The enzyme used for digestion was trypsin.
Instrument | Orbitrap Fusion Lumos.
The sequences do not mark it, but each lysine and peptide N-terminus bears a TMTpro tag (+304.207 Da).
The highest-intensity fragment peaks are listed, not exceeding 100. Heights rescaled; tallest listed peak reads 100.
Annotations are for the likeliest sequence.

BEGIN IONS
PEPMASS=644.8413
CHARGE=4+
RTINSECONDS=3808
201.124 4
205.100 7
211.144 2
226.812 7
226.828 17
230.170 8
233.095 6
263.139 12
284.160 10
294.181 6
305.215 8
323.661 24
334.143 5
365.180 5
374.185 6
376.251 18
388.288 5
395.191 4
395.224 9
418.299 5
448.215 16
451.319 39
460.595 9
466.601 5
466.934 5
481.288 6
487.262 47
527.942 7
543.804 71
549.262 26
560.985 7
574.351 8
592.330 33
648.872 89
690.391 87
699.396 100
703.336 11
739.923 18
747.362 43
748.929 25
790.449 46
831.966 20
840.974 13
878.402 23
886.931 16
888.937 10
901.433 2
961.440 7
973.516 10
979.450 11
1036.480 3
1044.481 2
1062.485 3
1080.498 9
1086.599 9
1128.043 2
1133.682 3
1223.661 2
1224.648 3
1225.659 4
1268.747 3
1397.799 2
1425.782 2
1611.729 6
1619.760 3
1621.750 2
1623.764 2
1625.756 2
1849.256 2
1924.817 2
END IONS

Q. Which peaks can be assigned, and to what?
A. internal-TV 201.124 | internal-TM-CO 205.100 | internal-LP 211.144 | internal-TM 233.095 | whole tag 305.215 | y6++ 323.661 | internal-TTM 334.143 | y7-H2O++ 365.180 | y7++ 374.185 | b7+++ 395.224 | y4 448.215 | b9+++ 466.601 | b9+++ iso1 466.934 | b5++ 487.262 | b6++ 543.804 | y5 549.262 | b7++ 592.330 | b8++ 648.872 | b9-H2O++ 690.391 | b9++ 699.396 | b10-H2O++ 739.923 | y7 747.362 | b10++ 748.929 | b11-H2O++ 790.449 | b12-H2O++ 840.974 | y8 878.402 | y9-H2O 961.440 | b5 973.516 | y9 979.450 | y10-H2O 1062.485 | y10 1080.498 | b6 1086.599

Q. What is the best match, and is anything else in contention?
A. HRYPDLPITVTTMTPTGSER
P(correct): 99%

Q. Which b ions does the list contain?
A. b5, b6, b7, b8, b9 and b10.